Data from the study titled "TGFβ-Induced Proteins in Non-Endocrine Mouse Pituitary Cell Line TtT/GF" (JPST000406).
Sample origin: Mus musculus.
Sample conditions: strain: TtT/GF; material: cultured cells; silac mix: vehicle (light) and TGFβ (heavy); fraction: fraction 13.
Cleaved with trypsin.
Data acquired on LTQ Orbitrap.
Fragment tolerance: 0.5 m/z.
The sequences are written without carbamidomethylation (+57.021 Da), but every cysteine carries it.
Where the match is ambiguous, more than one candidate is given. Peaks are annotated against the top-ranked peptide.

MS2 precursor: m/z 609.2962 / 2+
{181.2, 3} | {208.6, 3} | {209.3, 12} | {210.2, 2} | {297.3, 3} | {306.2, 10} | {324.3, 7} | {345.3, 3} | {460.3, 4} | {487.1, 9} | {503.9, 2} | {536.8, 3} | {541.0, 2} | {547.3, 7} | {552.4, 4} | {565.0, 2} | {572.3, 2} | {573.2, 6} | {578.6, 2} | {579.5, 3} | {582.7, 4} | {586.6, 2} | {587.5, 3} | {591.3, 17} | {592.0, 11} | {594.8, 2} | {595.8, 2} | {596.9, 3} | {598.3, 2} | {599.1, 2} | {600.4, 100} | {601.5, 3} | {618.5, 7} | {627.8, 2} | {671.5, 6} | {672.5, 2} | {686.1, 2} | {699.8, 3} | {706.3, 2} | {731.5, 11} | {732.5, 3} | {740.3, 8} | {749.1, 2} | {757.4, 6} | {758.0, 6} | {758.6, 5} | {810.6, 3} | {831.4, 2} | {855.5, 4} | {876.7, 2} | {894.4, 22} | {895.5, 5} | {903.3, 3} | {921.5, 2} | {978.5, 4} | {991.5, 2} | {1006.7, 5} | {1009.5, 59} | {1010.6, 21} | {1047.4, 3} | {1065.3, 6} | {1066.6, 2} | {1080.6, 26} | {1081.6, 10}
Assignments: y3 297.3, y4 460.3, y5 547.3, y6 618.5, y7 731.5, y8 894.4, y9 1009.5, y10 1080.6, y10²⁺ 541.0, b2 209.3, b3 324.3, b4 487.1, b6 671.5, b8 921.5, b9 978.5, y9-H2O 991.5, b3-H2O 306.2, b7-H2O 740.3, b8-H2O 903.3, b10-H2O 1047.4, a2 181.2, p-H2O²⁺ 600.4, b6 iso1 672.5, y7 iso1 732.5, y8 iso1 895.5, y9 iso1 1010.6, y10 iso1 1081.6
What it could be:
* HADYIASYGSK(+6) | very strong, 99%
Chemical formula: C48[13C]6H78N14O18
Calculated monoisotopic mass: 1216.5820 Da
Error: -3.4 ppm
Intensity explained: 73%
Backbone bonds with an ion: 9 of 10
Protein match: Geranylgeranyl transferase type-2 subunit beta (Rabggtb, P53612)
Protein positions: 31-41